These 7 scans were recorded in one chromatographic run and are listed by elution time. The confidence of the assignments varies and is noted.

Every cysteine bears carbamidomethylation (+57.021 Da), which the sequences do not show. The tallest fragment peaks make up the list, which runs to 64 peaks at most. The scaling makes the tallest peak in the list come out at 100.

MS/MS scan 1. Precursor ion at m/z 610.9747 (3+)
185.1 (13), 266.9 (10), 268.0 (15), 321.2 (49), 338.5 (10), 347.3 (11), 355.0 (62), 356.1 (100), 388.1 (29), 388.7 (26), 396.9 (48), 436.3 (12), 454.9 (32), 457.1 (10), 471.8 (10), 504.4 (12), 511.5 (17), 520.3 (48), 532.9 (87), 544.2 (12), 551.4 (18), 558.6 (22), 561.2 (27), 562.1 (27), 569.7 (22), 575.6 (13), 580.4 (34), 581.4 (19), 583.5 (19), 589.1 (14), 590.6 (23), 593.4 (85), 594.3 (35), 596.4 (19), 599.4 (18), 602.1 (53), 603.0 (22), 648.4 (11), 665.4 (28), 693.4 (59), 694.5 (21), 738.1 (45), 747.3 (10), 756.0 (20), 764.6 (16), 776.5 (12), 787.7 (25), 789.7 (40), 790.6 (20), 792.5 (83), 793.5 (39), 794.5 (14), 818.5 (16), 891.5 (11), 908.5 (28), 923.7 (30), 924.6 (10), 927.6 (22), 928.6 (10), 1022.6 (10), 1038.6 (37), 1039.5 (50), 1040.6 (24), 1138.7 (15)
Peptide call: SR[Label:13C(6)15N(4)]PQTIVMDQNDDK[Label:13C(6)15N(2)]R[Label:13C(6)15N(4)]
Posterior probability: 99%
Alternative assignments: none
Assignments: 185.1 = y1 | 321.2 = y2 | 436.3 = y3 | 551.4 = y4 | 665.4 = y5 | 908.5 = y7 | 454.9 = y7++ | 1039.5 = y8 | 1138.7 = y9 | 569.7 = y9++ | 789.7 = y13++ | 580.4 = b5 | 693.4 = b6 | 792.5 = b7 | 396.9 = b7++ | 923.7 = b8 | 1038.6 = b9 | 756.0 = b13++ | 648.4 = y5-NH3 | 347.3 = b6++ or y8+++ | 694.5 = b6 isotope | 924.6 = b8 isotope | 1040.6 = y8 isotope

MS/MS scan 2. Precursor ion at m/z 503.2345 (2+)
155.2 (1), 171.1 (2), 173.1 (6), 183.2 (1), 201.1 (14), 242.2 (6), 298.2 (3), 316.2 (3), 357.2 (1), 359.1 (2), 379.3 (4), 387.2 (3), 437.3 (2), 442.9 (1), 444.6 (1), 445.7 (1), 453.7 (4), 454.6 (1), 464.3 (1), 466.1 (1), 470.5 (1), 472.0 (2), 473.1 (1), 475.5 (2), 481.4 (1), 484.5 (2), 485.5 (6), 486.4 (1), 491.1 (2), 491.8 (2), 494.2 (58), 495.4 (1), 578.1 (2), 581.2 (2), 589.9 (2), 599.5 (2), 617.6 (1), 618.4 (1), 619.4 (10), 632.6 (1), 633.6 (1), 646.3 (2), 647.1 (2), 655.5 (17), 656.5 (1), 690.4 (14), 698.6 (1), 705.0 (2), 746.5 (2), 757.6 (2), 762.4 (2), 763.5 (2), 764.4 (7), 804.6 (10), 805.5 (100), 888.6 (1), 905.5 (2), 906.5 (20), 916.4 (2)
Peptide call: VTDADFDSK[Label:13C(6)15N(2)]
Posterior probability: 99%
Alternative assignments: none
Assignments: 242.2 = y2 | 619.4 = y5 | 690.4 = y6 | 805.5 = y7 | 906.5 = y8 | 453.7 = y8++ | 201.1 = b2 | 316.2 = b3 | 387.2 = b4 | 764.4 = b7 | 298.2 = b3-H2O | 173.1 = a2 | 494.2 = precursor-H2O++

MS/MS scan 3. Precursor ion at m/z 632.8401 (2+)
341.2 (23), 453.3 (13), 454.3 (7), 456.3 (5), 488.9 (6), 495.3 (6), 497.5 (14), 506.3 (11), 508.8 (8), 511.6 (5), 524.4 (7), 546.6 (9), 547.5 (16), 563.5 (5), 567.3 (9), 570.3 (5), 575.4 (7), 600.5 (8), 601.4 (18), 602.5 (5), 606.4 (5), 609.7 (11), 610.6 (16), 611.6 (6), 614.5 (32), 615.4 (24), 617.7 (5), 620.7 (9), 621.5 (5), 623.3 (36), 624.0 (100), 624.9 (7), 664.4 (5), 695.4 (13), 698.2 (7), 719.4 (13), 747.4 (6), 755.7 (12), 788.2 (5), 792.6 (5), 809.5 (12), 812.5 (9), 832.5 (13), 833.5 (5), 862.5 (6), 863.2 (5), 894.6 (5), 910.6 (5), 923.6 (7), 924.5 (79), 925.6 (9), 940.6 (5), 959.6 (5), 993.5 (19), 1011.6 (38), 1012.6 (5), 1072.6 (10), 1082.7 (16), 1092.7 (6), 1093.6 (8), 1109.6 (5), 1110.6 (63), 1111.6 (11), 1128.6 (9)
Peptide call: SALSNFSRINR
Posterior probability: 30%
Alternative assignments: TFAIISHPDAGK[Label:13C(6)15N(2)] (confidence 10%)
Different peptides fit this precursor.
Assignments under the best match: 792.6 = y6 | 993.5 = y8 | 497.5 = y8++ | 341.2 = b4-H2O | 456.3 = b5-NH3 | 959.6 = b9-NH3 | 1072.6 = b10-H2O | 624.0 = precursor-H2O++

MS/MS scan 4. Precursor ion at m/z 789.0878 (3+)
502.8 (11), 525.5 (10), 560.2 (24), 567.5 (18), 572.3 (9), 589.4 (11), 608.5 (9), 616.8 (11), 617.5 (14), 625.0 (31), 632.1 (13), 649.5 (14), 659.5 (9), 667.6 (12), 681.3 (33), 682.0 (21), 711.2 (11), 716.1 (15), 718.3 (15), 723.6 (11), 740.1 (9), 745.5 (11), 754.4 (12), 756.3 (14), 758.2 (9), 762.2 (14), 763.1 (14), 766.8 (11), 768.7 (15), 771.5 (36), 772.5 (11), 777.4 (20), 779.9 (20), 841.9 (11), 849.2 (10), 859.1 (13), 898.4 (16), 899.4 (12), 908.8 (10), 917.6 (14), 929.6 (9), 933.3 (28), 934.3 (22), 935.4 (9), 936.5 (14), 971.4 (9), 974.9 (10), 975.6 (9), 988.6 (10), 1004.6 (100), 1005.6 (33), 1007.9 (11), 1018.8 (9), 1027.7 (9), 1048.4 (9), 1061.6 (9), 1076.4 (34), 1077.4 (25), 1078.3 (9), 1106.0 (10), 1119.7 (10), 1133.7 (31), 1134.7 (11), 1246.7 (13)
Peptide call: ITHGEINAVIALEPFTVEFEK[Label:13C(6)15N(2)]
Posterior probability: 99%
Alternative assignments: none
Assignments: 1004.6 = y8 | 1133.7 = y9 | 1246.7 = y10 | 716.1 = y12++ | 1007.9 = y18++ | 1076.4 = y19++ | 1119.7 = b11 | 616.8 = b12++ | 681.3 = b13++ | 560.2 = y4 or b11++ | 659.5 = y5 or y11++ | 1005.6 = y8 isotope | 1134.7 = y9 isotope

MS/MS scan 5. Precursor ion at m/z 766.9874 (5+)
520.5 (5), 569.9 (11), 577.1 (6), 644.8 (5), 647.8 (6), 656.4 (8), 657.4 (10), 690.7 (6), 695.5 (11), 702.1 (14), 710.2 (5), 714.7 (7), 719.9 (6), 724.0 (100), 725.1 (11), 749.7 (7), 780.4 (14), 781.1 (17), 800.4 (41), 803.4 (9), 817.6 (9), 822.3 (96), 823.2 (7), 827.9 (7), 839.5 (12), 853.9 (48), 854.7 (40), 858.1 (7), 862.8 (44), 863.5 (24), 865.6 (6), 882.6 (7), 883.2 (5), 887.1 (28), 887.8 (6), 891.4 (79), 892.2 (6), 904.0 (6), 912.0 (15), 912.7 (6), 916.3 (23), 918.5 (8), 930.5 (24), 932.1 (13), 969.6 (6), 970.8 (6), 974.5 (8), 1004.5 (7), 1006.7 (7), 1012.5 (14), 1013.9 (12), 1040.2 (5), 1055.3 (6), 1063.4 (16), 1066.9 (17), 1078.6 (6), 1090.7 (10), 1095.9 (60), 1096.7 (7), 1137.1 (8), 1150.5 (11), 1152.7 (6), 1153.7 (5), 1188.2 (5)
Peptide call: LGVNYSYDDATLLK[Label:13C(6)15N(2)]DADYVFLGTK[Label:13C(6)15N(2)]PHDFDALATR[Label:13C(6)15N(4)]
Posterior probability: 99%
Alternative assignments: none
Assignments: 656.4 = y6 | 803.4 = y7 | 918.5 = y8 | 724.0 = y13++ | 853.9 = y15++ | 912.0 = y24+++ | 1012.5 = y27+++ | 1066.9 = y28+++ | 1095.9 = y29+++ | 932.1 = b17++ | 1013.9 = b18++ | 1063.4 = b19++ | 695.5 = y12++ or y18+++ | 780.4 = b7-NH3 or y14++

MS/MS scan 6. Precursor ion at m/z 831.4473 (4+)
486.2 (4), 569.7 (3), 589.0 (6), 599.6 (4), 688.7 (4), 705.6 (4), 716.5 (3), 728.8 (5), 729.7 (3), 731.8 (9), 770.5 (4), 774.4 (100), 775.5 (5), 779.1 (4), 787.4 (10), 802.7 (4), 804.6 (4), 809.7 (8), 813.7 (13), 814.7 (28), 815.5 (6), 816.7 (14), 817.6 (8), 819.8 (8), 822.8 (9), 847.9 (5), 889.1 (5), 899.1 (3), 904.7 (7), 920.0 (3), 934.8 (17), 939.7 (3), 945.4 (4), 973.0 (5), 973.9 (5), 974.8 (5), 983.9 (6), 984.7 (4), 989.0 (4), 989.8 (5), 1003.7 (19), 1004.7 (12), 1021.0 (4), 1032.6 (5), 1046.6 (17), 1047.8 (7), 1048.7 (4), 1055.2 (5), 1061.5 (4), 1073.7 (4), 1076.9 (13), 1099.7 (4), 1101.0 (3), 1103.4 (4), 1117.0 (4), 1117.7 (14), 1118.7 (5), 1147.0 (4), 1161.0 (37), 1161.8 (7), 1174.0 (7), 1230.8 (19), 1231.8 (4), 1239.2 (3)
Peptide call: K[Label:13C(6)15N(2)]SYFEALGVPAGQVYPIAYEK[Label:13C(6)15N(2)]DAIELIADK[Label:13C(6)15N(2)]
Posterior probability: 65%
Alternative assignments: none
Assignments: 809.7 = y7 | 934.8 = y16++ | 1076.9 = y19++ | 1161.0 = y21++ | 774.4 = y21+++ | 904.7 = b8 | 1003.7 = b9 | 716.5 = b6-H2O | 1004.7 = b9 isotope

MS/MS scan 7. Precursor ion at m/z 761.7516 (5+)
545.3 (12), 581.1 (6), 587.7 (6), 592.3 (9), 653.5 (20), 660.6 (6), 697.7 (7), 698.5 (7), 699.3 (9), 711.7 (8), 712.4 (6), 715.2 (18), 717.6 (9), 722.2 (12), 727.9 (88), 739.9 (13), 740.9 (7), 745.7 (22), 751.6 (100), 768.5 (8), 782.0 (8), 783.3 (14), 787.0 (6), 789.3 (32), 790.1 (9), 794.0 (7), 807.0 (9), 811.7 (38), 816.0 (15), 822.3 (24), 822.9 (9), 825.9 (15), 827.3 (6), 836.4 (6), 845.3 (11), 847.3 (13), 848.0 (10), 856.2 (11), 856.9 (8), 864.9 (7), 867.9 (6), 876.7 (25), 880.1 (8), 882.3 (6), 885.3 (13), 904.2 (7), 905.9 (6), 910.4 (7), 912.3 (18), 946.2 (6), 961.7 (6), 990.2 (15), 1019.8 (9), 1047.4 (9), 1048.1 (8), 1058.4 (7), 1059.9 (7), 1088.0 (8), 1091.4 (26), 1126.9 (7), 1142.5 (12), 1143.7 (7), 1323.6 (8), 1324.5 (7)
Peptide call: EGYNVVDHYTYVLASDGDLMEGISHEAASFAGHNK[Label:13C(6)15N(2)]
Posterior probability: 90%
Alternative assignments: none
Assignments: 768.5 = y7 | 717.6 = y14++ | 782.0 = y15++ | 961.7 = y18++ | 990.2 = y19++ | 727.9 = y21+++ | 751.6 = y22+++ | 789.3 = y23+++ | 876.7 = y25+++ | 545.3 = b5-H2O | 1323.6 = b11-H2O | 822.3 = y24+++ or y8-NH3 | 1047.4 = y20++ or b19-H2O++ | 1091.4 = y21++ or b30+++

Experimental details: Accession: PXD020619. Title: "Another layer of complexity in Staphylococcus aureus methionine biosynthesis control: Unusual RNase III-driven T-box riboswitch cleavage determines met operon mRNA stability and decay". The sample derives from Staphylococcus aureus subsp. aureus str. Newman. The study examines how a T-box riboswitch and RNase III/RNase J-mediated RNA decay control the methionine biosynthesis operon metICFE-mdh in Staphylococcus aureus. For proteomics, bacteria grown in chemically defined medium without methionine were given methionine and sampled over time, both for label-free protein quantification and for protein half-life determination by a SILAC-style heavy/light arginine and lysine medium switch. Protein cleavage by trypsin. Fragmented using CID. Fragment masses are of low resolution, good to about 0.5 m/z.